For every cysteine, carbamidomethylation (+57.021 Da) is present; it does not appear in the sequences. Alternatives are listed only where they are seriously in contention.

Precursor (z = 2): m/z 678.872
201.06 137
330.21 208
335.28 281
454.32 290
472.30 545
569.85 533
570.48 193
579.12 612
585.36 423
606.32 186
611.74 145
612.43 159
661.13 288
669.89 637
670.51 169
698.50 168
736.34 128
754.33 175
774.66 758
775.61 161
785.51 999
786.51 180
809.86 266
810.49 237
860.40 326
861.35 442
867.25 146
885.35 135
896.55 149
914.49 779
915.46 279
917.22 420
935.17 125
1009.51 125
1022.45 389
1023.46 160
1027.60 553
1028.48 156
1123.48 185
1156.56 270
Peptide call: SLELESLLHTSK
Est. probability: 99%
PTMs: none; Elemental formula: C59H101N15O21; Monoisotopic mass: 1355.7296 Da; Measured neutral mass: 1355.729 Da
Peak labels:
m/z 201.06: b(2)
m/z 330.21: b(3)
m/z 335.28: y(3)
m/z 454.32: y(4)-18
m/z 472.30: y(4)
m/z 579.12: y(10)(2+)
m/z 585.36: y(5)
m/z 669.89: precursor-18(2+)
m/z 698.50: y(6)
m/z 754.33: b(7)-18
m/z 785.51: y(7)
m/z 786.51: y(7) isotope
m/z 896.55: y(8)-18
m/z 914.49: y(8)
m/z 915.46: y(8) isotope
m/z 1009.51: y(9)-18
m/z 1022.45: b(9)
m/z 1023.46: b(9) isotope
m/z 1027.60: y(9)
m/z 1028.48: y(9) isotope
m/z 1123.48: b(10)
m/z 1156.56: y(10)

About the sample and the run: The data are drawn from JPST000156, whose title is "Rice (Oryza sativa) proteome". The specimen is from Oryza sativa. Sample conditions: material: undifferentiated cultured cells; extract: tryptic digest. The enzyme used for digestion was trypsin. The instrument used was LTQ Orbitrap. Fragment tolerance: 0.5 m/z.